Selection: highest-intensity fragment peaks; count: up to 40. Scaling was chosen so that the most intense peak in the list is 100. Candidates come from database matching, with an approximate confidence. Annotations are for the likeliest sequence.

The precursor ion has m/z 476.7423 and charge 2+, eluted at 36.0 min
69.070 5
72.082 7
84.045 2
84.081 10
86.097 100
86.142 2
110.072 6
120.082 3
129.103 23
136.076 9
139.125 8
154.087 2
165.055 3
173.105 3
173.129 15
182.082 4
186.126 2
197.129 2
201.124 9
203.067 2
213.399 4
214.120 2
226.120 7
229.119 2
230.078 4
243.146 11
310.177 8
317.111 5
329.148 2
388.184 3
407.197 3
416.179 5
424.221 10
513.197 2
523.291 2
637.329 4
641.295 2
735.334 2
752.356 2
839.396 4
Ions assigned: 72.082 [imm(V)], 84.081 [imm(K-NH3)], 86.097 [imm(L/I)], 136.076 [imm(Y)], 173.129 [a2], 182.082 [y1], 186.126 [int. NV-CO], 201.124 [b2], 203.067 [int. SD], 214.120 [int. NV], 230.078 [int. DN], 243.146 [int. NK], 310.177 [y2], 317.111 [int. SDN], 329.148 [int. DNV], 407.197 [y3-NH3], 416.179 [int. SDNV], 424.221 [y3], 523.291 [y4], 637.329 [y5], 735.334 [y6-NH3], 752.356 [y6], 839.396 [y7]
Candidate: ISDNVNKY (prob. 0.99)
Modifications: none
Calculated mass: 951.4662 Da
Error: +4.1 ppm
Explained intensity: 74%
Source protein: Hypoxia-inducible factor 1-alpha (HIF1A, Q16665)
Residues: 112-119
Organism: Homo sapiens
Measured neutral mass: 951.470 Da
Order not fixed by the main ion series: none

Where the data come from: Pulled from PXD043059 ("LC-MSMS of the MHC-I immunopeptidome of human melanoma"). The origin of the sample is Homo sapiens. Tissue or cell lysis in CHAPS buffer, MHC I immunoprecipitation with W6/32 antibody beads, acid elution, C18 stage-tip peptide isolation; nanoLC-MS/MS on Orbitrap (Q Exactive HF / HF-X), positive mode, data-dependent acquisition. Proteolytic digestion was not part of the sample preparation.